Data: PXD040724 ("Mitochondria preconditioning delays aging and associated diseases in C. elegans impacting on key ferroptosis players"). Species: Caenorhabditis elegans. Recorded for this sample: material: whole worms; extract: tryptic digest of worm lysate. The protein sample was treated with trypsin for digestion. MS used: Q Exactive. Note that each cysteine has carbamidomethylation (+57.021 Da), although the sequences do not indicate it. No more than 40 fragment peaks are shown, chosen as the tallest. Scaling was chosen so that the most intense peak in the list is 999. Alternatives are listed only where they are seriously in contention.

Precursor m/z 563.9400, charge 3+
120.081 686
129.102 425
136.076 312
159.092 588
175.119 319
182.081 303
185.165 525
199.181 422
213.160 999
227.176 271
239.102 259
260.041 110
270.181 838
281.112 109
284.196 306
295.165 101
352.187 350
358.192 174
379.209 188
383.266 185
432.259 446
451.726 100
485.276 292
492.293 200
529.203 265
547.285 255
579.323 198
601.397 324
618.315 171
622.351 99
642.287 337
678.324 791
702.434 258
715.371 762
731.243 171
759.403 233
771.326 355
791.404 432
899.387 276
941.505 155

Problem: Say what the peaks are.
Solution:
| m/z | ion |
|---|---|
| 120.081 | Imm-F |
| 175.119 | y1 |
| 432.259 | y3 |
| 451.726 | y7-17^2 |
| 529.203 | b4 |
| 547.285 | y4 |
| 642.287 | b5 |
| 678.324 | y5 |
| 771.326 | b6 |
| 791.404 | y6 |
| 899.387 | b7 |

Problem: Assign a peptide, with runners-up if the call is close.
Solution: HFDELEQIMDKER
Confidence: 0.90
Alternative assignments: none

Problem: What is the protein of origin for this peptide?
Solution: SWI/SNF complex subunit SMARCC2 (swsn-1, H8ESF3), residues 493 to 505.

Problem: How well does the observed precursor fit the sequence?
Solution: The expected m/z is 563.9349, making the error +9.1 ppm.

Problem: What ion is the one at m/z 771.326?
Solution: It is b6 at m/z 771.326: the first 6 residues (HFDELE), charge 1+.

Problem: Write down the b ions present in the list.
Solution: b4, b5, b6 and b7.